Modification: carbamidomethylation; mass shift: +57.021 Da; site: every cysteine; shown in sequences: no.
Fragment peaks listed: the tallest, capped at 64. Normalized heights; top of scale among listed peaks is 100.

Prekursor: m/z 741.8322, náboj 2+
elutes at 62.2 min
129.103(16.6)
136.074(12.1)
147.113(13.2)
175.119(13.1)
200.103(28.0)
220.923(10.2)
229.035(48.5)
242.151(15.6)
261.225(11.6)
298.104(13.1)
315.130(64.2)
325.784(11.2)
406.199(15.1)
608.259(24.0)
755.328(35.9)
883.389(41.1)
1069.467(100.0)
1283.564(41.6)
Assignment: AQDVWQFSDGSSR
Match probability: 99%
Calculated mass: 1481.6535 Da
Precursor error: -2.5 ppm
Cleavages seen: 7 of 12
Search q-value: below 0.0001
Source protein: Isoform 2 of BCL11 transcription factor A (BCL11A, Q9H165-2)
Protein positions: 757-769
Order not shown by the fragments: A1-Q2, S8-S12
Assigned peaks:
175.119,y1+
200.103,b2+
298.104,b3-NH3+
315.130,b3+
608.259,y6+
755.328,y7+
883.389,y8+
1069.467,y9+
1283.564,y11+

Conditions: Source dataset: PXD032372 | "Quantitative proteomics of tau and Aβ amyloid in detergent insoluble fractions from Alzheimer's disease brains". Sample origin: Homo sapiens. Sample details: material: frontal cortex; clinical group: Alzheimer's disease. Enzyme used for proteolysis: trypsin. Instrument: Orbitrap Eclipse (fragmentation by HCD).